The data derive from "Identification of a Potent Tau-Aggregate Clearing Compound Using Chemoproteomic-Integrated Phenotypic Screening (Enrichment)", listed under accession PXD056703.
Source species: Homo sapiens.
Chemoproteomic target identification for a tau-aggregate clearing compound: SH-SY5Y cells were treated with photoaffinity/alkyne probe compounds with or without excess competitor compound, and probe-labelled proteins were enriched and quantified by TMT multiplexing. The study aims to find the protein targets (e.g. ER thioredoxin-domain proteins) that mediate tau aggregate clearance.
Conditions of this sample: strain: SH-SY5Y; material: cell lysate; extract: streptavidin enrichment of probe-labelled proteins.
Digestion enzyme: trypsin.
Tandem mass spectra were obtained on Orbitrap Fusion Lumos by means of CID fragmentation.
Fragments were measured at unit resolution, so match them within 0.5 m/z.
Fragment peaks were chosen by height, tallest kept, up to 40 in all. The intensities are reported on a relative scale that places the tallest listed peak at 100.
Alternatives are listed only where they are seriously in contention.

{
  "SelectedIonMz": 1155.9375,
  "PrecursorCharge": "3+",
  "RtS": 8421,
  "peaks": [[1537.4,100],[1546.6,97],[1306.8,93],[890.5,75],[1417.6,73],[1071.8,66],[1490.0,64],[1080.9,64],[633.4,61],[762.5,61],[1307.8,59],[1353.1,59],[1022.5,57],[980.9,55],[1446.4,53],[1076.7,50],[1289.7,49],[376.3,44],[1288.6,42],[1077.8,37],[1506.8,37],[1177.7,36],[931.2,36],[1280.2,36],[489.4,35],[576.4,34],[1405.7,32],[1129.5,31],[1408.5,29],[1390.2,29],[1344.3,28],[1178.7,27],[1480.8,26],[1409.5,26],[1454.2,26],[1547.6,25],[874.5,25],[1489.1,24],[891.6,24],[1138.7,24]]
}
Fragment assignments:
376.3 → y1
489.4 → y2
576.4 → y3
633.4 → y4
762.5 → y5
890.5 → y6
1076.7 → y7
1177.7 → y8
1306.8 → y9
1405.7 → y10
1506.8 → y11
1390.2 → y20++
1454.2 → y21++
931.2 → b14++
980.9 → b15++
1080.9 → b17++
1288.6 → b20++
1353.1 → b21++
1417.6 → b22++
1489.1 → b24++
1129.5 → b10-NH3
1408.5 → b22-H2O++ or b22-NH3++
891.6 → y6 isotope
1077.8 → y7 isotope
1178.7 → y8 isotope
1307.8 → y9 isotope
Sequence: M(ox)LLADQGQSWK(tmt)EEVVTVETWQEGSLK(tmt)
Probability: 99%
PTMs: oxidation on M1, a TMT 6/10/11-plex tag on K11 and a TMT 6/10/11-plex tag on K26
Elemental formula: C148[13C]8H247N35[15N]2O49S
Calculated mass: 3464.7903 Da
Matched intensity: 63%
Species: Homo sapiens
Precursor neutral mass: 3464.791 Da